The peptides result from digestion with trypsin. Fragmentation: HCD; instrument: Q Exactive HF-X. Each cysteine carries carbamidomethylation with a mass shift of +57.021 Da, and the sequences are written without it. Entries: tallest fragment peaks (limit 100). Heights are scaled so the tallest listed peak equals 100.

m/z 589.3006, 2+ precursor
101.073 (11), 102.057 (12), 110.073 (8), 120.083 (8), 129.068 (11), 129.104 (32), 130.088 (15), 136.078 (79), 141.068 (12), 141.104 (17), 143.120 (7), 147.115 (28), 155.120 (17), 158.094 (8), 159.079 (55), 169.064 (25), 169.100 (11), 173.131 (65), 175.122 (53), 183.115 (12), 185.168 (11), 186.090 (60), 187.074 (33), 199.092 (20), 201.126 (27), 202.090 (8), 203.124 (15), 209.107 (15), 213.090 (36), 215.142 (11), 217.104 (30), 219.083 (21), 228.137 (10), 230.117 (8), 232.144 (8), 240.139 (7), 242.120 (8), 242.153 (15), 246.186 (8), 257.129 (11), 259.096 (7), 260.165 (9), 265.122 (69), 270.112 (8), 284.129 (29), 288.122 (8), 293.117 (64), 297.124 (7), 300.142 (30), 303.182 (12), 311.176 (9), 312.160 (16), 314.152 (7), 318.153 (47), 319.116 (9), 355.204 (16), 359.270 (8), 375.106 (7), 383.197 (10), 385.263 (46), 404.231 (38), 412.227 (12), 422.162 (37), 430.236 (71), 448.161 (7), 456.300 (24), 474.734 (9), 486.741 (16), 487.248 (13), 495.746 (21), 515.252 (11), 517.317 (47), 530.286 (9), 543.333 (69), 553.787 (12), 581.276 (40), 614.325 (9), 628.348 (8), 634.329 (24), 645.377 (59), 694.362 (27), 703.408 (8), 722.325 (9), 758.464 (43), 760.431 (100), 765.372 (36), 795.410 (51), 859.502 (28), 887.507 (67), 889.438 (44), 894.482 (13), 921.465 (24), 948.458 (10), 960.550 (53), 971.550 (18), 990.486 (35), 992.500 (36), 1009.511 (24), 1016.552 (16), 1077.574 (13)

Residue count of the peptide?
The peptide has 11 residues.

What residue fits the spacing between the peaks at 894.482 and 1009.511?
Measured gap 115.029 versus residue mass 115.027: a match to aspartate (D).

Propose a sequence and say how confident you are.
1. APDVTLGAYDR, probability 90%

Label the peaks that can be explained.
175.122: y_1 +R
581.276: y_5
694.362: y_6 +L
795.410: y_7 +T
894.482: y_8 +V
1009.511: y_9 +D
553.787: y_10++ +P
169.100: b_2 +AP
284.129: b_3 +D
383.197: b_4 +V
158.094: y_1-NH3
141.104: a_2
355.204: a_4
136.078: imm Y

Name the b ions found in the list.
b2, b3 and b4.

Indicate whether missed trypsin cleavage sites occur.
The peptide contains none.

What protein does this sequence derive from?
Maltodextrin-binding protein (mdxE, A0A2X0RZ96, Brochothrix thermosphacta), residues 89 to 99 (other genes whose proteins hold it: 1).

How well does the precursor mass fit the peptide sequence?
By calculation the m/z is 589.2960, which means an error of +7.8 ppm.